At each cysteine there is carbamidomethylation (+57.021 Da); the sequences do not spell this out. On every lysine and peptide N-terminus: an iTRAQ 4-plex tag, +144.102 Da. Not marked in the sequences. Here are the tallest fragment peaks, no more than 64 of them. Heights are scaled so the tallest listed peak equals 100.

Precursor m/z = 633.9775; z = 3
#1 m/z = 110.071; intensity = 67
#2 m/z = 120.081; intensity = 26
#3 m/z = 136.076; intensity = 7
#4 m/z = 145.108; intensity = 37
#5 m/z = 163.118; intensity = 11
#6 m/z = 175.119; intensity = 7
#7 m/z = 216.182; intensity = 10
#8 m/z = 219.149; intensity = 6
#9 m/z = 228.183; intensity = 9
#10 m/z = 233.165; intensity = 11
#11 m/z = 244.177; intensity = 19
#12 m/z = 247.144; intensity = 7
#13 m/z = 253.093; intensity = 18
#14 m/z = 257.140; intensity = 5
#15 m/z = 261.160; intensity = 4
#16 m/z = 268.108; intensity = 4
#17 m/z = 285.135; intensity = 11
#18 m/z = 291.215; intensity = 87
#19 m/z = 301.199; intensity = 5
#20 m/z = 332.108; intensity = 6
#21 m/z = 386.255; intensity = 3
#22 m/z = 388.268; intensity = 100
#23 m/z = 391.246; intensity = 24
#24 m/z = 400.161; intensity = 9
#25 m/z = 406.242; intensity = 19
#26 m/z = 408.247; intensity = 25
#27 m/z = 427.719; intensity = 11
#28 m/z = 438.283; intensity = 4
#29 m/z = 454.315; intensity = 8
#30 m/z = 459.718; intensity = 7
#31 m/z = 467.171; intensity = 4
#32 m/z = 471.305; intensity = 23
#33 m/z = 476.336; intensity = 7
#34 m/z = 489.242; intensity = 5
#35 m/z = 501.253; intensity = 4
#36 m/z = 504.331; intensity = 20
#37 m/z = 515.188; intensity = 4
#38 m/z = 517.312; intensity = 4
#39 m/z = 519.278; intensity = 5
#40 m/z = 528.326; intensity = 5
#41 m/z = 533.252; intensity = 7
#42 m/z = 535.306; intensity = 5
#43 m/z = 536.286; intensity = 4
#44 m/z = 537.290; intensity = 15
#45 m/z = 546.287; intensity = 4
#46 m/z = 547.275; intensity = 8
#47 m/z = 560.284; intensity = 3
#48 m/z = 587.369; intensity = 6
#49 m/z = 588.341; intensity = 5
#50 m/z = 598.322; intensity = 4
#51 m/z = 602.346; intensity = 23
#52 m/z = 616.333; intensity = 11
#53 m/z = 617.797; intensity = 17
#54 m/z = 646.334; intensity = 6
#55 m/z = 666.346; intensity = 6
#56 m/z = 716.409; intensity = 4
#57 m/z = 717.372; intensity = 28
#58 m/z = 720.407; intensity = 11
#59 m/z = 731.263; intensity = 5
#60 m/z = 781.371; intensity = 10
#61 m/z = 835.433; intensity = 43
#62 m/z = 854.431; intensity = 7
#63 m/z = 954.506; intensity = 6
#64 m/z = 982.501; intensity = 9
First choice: VFITDDFHDMM[Oxidation]PK [85%]; alternatively VFITDDFHDM[Oxidation]MPK [10%]
Positional isomers that this scan does not fully resolve.
Elemental formula: C80[13C]6H130N18[15N]2O24S2; Mass error: -2.3 ppm; Share of listed intensity explained: 77%; Bond coverage: 11 of 12; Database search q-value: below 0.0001; Organism: Mus musculus; Precursor neutral mass: 1898.911 Da; Order not shown by the fragments: T4-D5
Labelled peaks (best match):
| m/z | ion |
|---|---|
| 388.268 | y_2 |
| 291.215 | y_1 |
| 110.071 | Imm-H |
| 835.433 | b_6 |
| 145.108 | cleaved tag |
| 717.372 | y_5-CH4SO |
| 120.081 | Imm-F |
| 391.246 | b_2 |
| 471.305 | y_3-CH4SO |
| 602.346 | y_4-CH4SO |
| 504.331 | b_3 |
| 244.177 | b_1 |
| 253.093 | internal HD |
| 617.797 | b_9++ |
| 427.719 | y_6-CH4SO++ |
| 720.407 | b_5 |
| 285.135 | internal FH |
| 233.165 | internal FI-CO |
| 216.182 | a_1 |
| 781.371 | y_5 |
| 400.161 | internal DFH |
| 982.501 | b_7 |
| 854.431 | y_6-CH4SO |
| 459.718 | y_6++ |
| 476.336 | a_3 |
| 533.252 | y_7++ |
| 666.346 | y_4 |
| 587.369 | b_4-H2O |
| 954.506 | a_7 |
| 332.108 | internal TDD |
| 257.140 | internal FH-CO |
| 535.306 | y_3 |
| 501.253 | y_7-CH4SO++ |
| 261.160 | internal FI |
| 515.188 | internal DDFH |
| 560.284 | b_8++ |

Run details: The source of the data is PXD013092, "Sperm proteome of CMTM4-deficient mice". The sample derives from Mus musculus. Sample details: material: sperm; itraq mix: Cmtm4 knockout and wild type. enzyme=trypsin. For these measurements the instrument was Q Exactive.